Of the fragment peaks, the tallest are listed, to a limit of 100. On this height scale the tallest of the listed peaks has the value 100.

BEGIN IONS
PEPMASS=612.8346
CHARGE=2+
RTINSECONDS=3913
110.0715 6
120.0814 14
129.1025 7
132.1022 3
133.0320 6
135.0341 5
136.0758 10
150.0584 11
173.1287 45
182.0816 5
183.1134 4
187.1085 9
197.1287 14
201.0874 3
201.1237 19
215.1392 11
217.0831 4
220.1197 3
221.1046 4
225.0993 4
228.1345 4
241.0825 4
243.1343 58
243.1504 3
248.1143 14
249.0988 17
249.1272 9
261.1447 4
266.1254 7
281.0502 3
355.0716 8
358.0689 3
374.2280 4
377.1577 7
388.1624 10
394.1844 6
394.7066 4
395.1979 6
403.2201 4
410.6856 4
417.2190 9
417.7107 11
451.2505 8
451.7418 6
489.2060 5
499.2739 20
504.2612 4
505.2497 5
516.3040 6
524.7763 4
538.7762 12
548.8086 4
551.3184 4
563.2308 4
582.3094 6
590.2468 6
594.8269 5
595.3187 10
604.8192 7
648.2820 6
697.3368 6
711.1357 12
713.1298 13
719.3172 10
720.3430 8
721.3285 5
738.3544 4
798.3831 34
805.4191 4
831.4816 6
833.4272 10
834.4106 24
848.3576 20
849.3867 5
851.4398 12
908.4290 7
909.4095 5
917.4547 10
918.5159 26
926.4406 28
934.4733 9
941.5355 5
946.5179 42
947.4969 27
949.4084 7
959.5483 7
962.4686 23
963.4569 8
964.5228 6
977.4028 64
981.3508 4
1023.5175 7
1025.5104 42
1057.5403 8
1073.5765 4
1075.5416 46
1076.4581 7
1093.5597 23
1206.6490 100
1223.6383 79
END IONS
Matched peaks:
immonium H 110.07
y1 132.10
y2-18 243.13
b2-18 248.11
b2-17 249.10
y2 261.14
b2 266.13
y3 374.23
b3-17 377.16
b3 394.18
b7-18^2 417.22
b7-17^2 417.71
b4-17 505.25
b9-17^2 538.78
y9^2 548.81
b6-18 720.34
b6-17 721.33
b6 738.35
y7 831.48
b7-18 833.43
b7-17 834.41
b7 851.44
y8-18 941.54
b8-18 946.52
b8-17 947.50
y8 959.55
b8 964.52
b9 1093.56
Matches:
#1 QHQKSELLEL (confidence 0.99)
Modified residues: none
Calculated mass: 1223.6510 Da
Bonds covered: 7 of 9
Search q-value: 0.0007
Species: Homo sapiens
Order taken from the database: K4-E6
Probably mixed in: SHYPYAEEVM/2 at m/z 613.26, with y1 150.06, b2 225.10, y2 249.13, b3 388.16, b5 648.28, b6 719.32, b7 848.36, b8 977.40

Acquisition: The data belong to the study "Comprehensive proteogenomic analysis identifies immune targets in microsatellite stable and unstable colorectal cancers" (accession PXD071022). Origin (species): Homo sapiens. HLA class I immunopeptidomics of primary colorectal tumours was combined with matched RNA-seq. The aim was to find tumour-associated and aberrantly expressed tumour-specific antigens, and to test whether microsatellite-stable tumours are antigen poor compared with microsatellite-unstable ones. Each tumour gave one immunoprecipitation, injected twice. Frozen tumour tissue was homogenised and lysed in CHAPS. MHC I complexes were immunoprecipitated with W6/32, eluted with acid and peptides desalted on C18 stage tips. Runs used a nanoLC Aurora 25 cm C18 column with a 106 min gradient on an Orbitrap Ascend in DDA mode. Sample conditions: material: primary tumor tissue (colon); clinical group: colorectal adenocarcinoma; extract: HLA class I peptides (W6/32 immunoprecipitation). The spectra come from peptides that were not subjected to protease digestion. The mass spectrometer was Orbitrap Ascend.